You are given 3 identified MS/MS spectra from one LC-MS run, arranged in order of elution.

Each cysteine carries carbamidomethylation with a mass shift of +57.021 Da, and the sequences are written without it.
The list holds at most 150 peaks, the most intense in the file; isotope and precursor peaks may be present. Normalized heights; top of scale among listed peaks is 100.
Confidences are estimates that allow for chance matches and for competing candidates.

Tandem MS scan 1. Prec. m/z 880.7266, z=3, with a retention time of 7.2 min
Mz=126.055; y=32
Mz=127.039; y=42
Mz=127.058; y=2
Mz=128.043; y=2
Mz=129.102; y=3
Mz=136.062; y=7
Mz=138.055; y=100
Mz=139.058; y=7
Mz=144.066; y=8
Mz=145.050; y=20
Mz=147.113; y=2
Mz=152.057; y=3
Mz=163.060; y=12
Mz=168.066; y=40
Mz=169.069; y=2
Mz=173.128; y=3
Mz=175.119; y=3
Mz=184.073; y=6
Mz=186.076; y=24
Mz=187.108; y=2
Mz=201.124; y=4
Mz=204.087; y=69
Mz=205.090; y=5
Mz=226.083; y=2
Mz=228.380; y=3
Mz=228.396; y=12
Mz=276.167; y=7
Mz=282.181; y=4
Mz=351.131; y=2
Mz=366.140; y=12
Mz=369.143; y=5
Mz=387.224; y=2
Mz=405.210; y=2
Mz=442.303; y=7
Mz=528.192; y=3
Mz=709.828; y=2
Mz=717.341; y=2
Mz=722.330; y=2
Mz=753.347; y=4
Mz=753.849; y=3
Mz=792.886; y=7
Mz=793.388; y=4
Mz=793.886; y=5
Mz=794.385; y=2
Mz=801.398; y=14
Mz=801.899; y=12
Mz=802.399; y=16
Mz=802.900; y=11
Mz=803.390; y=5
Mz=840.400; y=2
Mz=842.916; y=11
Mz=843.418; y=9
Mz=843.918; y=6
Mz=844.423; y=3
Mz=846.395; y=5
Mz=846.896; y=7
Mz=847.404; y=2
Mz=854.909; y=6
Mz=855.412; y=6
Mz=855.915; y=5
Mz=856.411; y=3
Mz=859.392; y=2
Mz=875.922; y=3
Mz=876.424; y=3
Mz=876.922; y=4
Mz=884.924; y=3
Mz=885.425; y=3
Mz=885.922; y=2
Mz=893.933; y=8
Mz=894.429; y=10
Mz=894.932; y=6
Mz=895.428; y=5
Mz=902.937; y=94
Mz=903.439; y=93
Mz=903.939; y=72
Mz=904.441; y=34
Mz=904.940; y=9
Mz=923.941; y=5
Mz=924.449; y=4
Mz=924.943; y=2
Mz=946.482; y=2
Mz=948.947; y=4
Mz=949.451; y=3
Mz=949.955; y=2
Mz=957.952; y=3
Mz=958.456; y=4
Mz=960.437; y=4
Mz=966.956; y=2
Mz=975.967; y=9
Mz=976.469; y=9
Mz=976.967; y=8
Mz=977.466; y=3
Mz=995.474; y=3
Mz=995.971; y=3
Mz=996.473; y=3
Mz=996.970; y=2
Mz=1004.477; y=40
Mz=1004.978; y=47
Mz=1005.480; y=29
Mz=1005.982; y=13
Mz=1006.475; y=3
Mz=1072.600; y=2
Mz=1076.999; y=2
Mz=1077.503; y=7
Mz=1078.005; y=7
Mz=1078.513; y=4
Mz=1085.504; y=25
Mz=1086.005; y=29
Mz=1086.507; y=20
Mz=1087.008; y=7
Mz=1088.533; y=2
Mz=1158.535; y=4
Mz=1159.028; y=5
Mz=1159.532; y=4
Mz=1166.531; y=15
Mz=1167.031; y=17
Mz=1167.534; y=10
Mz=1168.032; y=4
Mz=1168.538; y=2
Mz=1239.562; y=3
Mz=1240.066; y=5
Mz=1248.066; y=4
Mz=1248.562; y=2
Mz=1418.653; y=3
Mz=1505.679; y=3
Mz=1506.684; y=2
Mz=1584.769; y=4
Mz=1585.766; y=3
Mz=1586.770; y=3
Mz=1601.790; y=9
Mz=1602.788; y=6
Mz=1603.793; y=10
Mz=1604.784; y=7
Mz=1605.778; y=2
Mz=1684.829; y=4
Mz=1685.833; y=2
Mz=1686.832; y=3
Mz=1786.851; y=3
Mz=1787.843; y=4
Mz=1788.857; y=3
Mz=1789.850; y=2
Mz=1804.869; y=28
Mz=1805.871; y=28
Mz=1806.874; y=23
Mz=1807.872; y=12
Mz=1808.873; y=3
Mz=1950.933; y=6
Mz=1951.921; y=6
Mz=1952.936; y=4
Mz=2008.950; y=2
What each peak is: 175.119 (y1+ +R), 276.167 (y2+ +T), 405.210 (y3+ +E), 201.124 (b2+ +LS), 387.224 (b4+ +VS), 717.341 (b7+ +SNE), 946.482 (b9+ +KT), 282.181 (b3-H2O+), 173.128 (a2+), 138.055 (HexNAc fragment), 144.066 (HexNAc fragment), 168.066 (HexNAc-2H2O), 186.076 (HexNAc-H2O), 204.087 (HexNAc), 366.140 (HexHexNAc), 528.192 (Hex2HexNAc), 801.398 (Y0++), 902.937 (Y1++), 975.967 (Y1+Fuc++), 1004.477 (Y2++), 1077.503 (Y2+Fuc++), 1085.504 (Y3++), 1166.531 (Y4++), 1601.790 (Y0+), 1804.869 (Y1+), 1950.933 (Y1+Fuc+), 187.108 (internal-SV), 139.058 (HexNAc fragment 13C), 169.069 (HexNAc-2H2O 13C), 205.090 (HexNAc 13C), 801.899 (Y0++ 13C), 802.399 (Y0++ 13C2), 802.900 (Y0++ 13C3), 903.439 (Y1++ 13C), 903.939 (Y1++ 13C2), 904.441 (Y1++ 13C3), 976.469 (Y1+Fuc++ 13C), 976.967 (Y1+Fuc++ 13C2), 977.466 (Y1+Fuc++ 13C3), 1004.978 (Y2++ 13C), 1005.480 (Y2++ 13C2), 1005.982 (Y2++ 13C3), 1078.005 (Y2+Fuc++ 13C), 1078.513 (Y2+Fuc++ 13C2), 1086.005 (Y3++ 13C), 1086.507 (Y3++ 13C2), 1087.008 (Y3++ 13C3), 1167.031 (Y4++ 13C), 1167.534 (Y4++ 13C2), 1168.032 (Y4++ 13C3), 1602.788 (Y0+ 13C), 1603.793 (Y0+ 13C2), 1604.784 (Y0+ 13C3), 1805.871 (Y1+ 13C), 1806.874 (Y1+ 13C2), 1807.872 (Y1+ 13C3), 1951.921 (Y1+Fuc+ 13C), 1952.936 (Y1+Fuc+ 13C2)
Proposed peptide: LSVSSNEKTHN(HexNAc2Hex3Fuc1)ETR
Confidence: probable
Modifications: an N-glycan of composition HexNAc2Hex3Fuc1 on N11
Bonds covered: 7 of 13
Residues whose order the peaks leave open: L1-S2, V3-S4, S5-E7, K8-T9, H10-N11

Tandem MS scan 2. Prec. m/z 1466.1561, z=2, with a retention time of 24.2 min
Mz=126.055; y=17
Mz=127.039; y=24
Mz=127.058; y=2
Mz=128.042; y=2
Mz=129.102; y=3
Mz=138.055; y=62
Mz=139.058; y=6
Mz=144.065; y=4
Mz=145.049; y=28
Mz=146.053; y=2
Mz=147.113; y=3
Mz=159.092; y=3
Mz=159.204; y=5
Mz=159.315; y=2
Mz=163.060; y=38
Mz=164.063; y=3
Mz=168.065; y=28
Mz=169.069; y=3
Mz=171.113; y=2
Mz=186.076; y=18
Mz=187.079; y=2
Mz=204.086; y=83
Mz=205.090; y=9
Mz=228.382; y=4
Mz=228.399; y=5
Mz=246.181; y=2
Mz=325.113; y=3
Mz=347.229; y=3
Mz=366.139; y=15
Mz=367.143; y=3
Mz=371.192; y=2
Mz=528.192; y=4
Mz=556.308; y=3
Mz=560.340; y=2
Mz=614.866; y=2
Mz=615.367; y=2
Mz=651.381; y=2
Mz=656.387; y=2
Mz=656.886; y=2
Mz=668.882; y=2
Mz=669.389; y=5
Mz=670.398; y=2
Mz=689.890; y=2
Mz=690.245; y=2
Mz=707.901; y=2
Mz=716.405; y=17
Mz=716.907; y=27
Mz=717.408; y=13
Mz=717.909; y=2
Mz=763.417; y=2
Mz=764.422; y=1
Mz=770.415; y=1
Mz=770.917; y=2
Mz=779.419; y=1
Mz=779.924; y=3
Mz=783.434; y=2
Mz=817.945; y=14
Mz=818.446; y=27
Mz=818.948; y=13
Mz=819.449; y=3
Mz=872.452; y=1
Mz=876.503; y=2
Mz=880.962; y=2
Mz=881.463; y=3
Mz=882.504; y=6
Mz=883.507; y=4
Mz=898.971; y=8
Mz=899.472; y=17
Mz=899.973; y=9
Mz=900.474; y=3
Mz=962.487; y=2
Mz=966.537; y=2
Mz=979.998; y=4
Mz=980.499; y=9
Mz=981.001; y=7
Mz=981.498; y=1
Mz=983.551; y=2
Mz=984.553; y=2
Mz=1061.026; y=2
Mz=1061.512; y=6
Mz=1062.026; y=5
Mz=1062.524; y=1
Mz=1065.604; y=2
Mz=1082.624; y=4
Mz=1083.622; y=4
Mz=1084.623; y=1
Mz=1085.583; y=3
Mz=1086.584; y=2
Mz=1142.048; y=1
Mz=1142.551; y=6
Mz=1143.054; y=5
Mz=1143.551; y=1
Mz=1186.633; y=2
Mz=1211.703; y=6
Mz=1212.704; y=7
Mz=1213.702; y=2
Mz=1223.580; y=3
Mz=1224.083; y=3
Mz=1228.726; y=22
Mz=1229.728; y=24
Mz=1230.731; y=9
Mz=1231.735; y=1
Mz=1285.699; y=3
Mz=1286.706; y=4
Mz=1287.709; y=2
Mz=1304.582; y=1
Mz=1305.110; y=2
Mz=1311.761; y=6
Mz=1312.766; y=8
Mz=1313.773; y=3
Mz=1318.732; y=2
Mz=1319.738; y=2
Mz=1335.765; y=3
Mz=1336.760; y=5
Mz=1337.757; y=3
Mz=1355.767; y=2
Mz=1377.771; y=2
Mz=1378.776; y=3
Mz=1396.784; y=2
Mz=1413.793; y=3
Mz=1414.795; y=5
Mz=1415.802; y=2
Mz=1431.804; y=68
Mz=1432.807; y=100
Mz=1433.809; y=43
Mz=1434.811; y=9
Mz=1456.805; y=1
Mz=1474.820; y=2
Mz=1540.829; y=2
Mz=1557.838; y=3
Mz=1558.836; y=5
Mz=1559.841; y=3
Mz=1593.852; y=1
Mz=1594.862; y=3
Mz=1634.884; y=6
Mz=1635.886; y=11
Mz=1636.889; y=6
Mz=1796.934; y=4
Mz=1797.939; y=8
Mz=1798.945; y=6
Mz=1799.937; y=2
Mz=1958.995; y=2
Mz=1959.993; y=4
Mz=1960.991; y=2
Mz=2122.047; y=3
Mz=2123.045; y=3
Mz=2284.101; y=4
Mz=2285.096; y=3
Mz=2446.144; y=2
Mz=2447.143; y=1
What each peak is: 147.113 (y1+ +K), 246.181 (y2+ +V), 347.229 (y3+ +T), 560.340 (y5+ +NV), 171.113 (b2+ +LG), 371.192 (b4+ +AE), 556.308 (b6+ +GK), 669.389 (b7+ +L), 783.434 (b8+ +N), 882.504 (b9+ +V), 983.551 (b10+ +T), 1082.624 (b11+ +V), 129.102 (y1-H2O+), 651.381 (b7-H2O+), 138.055 (HexNAc fragment), 144.065 (HexNAc fragment), 168.065 (HexNAc-2H2O), 186.076 (HexNAc-H2O), 204.086 (HexNAc), 366.139 (HexHexNAc), 528.192 (Hex2HexNAc), 614.866 (Y0++), 716.405 (Y1++), 817.945 (Y2++), 898.971 (Y3++), 979.998 (Y4++), 1061.026 (Y5++), 1228.726 (Y0+), 1431.804 (Y1+), 1634.884 (Y2+), 1796.934 (Y3+), 1958.995 (Y4+), 139.058 (HexNAc fragment 13C), 169.069 (HexNAc-2H2O 13C), 187.079 (HexNAc-H2O 13C), 205.090 (HexNAc 13C), 367.143 (HexHexNAc 13C), 615.367 (Y0++ 13C), 670.398 (b7+ 13C), 716.907 (Y1++ 13C), 717.408 (Y1++ 13C2), 717.909 (Y1++ 13C3), 818.446 (Y2++ 13C), 818.948 (Y2++ 13C2), 819.449 (Y2++ 13C3), 883.507 (b9+ 13C), 899.472 (Y3++ 13C), 899.973 (Y3++ 13C2), 900.474 (Y3++ 13C3), 980.499 (Y4++ 13C), 981.001 (Y4++ 13C2), 981.498 (Y4++ 13C3), 984.553 (b10+ 13C), 1083.622 (b11+ 13C), 1084.623 (b11+ 13C2), 1229.728 (Y0+ 13C), 1230.731 (Y0+ 13C2), 1231.735 (Y0+ 13C3), 1432.807 (Y1+ 13C), 1433.809 (Y1+ 13C2), 1434.811 (Y1+ 13C3), 1635.886 (Y2+ 13C), 1636.889 (Y2+ 13C2)
Proposed peptide: LGAEGKLN(HexNAc2Hex8)VTVK
Confidence: probable
Modifications: an N-glycan of composition HexNAc2Hex8 on N8
Bonds covered: 8 of 11
Residues whose order the peaks leave open: L1-G2, A3-E4, G5-K6

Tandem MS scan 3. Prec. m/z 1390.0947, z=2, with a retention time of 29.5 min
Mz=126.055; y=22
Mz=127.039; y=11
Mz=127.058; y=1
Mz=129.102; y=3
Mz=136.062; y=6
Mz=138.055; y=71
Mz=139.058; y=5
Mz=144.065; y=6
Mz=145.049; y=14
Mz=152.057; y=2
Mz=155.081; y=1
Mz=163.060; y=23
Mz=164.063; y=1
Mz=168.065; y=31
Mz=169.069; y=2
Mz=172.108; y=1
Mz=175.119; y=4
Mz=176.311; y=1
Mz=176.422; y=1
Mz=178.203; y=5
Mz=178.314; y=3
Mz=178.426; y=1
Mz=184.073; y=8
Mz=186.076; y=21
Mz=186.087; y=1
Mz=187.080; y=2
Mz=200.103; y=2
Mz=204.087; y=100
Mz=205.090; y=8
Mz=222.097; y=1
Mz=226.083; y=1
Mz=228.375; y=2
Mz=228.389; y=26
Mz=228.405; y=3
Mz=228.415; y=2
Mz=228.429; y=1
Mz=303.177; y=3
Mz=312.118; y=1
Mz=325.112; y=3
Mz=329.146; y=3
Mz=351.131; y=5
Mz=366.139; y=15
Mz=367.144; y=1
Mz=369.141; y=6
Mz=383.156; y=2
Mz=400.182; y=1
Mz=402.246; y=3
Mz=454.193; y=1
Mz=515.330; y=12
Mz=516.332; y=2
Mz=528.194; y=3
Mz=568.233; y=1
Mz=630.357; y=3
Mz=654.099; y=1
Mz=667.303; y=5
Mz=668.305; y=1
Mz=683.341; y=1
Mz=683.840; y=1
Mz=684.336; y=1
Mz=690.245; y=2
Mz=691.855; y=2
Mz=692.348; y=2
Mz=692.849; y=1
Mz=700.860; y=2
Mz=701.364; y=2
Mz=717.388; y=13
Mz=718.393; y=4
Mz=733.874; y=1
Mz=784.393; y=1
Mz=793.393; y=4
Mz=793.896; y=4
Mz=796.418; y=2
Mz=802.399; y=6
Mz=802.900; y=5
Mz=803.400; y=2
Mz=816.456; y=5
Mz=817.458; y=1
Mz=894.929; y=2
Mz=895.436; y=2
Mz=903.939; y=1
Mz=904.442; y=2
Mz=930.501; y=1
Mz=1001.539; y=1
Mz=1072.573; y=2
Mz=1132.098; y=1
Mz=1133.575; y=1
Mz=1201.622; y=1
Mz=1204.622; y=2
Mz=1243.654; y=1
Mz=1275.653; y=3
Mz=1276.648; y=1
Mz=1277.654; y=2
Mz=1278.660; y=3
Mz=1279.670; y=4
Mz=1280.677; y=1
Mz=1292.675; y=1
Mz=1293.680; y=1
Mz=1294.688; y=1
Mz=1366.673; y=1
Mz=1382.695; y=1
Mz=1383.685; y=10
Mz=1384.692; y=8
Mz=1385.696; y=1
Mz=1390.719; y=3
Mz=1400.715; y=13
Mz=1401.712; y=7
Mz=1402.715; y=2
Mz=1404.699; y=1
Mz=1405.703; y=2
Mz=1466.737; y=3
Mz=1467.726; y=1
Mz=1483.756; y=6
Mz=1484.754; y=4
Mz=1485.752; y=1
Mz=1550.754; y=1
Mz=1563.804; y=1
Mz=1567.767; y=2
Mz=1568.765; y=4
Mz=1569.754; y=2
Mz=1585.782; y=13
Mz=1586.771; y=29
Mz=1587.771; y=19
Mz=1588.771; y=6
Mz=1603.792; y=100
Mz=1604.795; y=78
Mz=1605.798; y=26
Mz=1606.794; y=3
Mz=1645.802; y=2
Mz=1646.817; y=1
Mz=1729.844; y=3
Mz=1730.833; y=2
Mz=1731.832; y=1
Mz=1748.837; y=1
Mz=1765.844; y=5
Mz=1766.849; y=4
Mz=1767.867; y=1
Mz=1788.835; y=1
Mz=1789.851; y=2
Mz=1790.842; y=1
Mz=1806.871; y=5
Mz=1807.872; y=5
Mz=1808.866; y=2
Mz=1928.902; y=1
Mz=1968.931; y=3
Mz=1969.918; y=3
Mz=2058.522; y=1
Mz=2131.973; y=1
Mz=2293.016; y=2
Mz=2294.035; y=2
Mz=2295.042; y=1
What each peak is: 175.119 (y1+ +R), 303.177 (y2+ +Q), 402.246 (y3+ +V), 515.330 (y4+ +L), 630.357 (y5+ +D), 717.388 (y6+ +S), 816.456 (y7+ +V), 930.501 (y8+ +N), 1001.539 (y9+ +A), 1072.573 (y10+ +A), 1201.622 (y11+ +E), 200.103 (b2+ +QA), 329.146 (b3+ +E), 400.182 (b4+ +A), 684.336 (b7+ +ANV), 312.118 (b3-NH3+), 383.156 (b4-NH3+), 568.233 (b6-NH3+), 667.303 (b7-NH3+), 172.108 (a2+), 138.055 (HexNAc fragment), 144.065 (HexNAc fragment), 168.065 (HexNAc-2H2O), 186.076 (HexNAc-H2O), 204.087 (HexNAc), 366.139 (HexHexNAc), 528.194 (Hex2HexNAc), 700.860 (Y0++), 802.399 (Y1++), 903.939 (Y2++), 1400.715 (Y0+), 1603.792 (Y1+), 1806.871 (Y2+), 1968.931 (Y3+), 2293.016 (Y5+), 186.087 (internal-AN), 139.058 (HexNAc fragment 13C), 169.069 (HexNAc-2H2O 13C), 187.080 (HexNAc-H2O 13C), 205.090 (HexNAc 13C), 367.144 (HexHexNAc 13C), 516.332 (y4+ 13C), 668.305 (b7-NH3+ 13C), 701.364 (Y0++ 13C), 718.393 (y6+ 13C), 802.900 (Y1++ 13C), 803.400 (Y1++ 13C2), 817.458 (y7+ 13C), 904.442 (Y2++ 13C), 1401.712 (Y0+ 13C), 1402.715 (Y0+ 13C2), 1604.795 (Y1+ 13C), 1605.798 (Y1+ 13C2), 1606.794 (Y1+ 13C3), 1807.872 (Y2+ 13C), 1808.866 (Y2+ 13C2), 1969.918 (Y3+ 13C), 2294.035 (Y5+ 13C), 2295.042 (Y5+ 13C2)
Proposed peptide: QAEAAN(HexNAc2Hex6)VSDLVQR
Confidence: probable
Modifications: an N-glycan of composition HexNAc2Hex6 on N6
Bonds covered: 11 of 12
Residues whose order the peaks leave open: Q1-A2

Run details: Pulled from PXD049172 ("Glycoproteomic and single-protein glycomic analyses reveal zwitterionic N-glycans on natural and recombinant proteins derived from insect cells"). Species listed for the study: Spodoptera frugiperda and Trichoplusia ni. Sample details: strain: Sf9; material: whole cell lysate; medium: IPL-41 medium without additives; time: 4 days; extract: tryptic glycopeptides, IP-HILIC enriched; fraction: IP-HILIC fraction 35. Digest: trypsin. MS instrument: Orbitrap Exploris 480.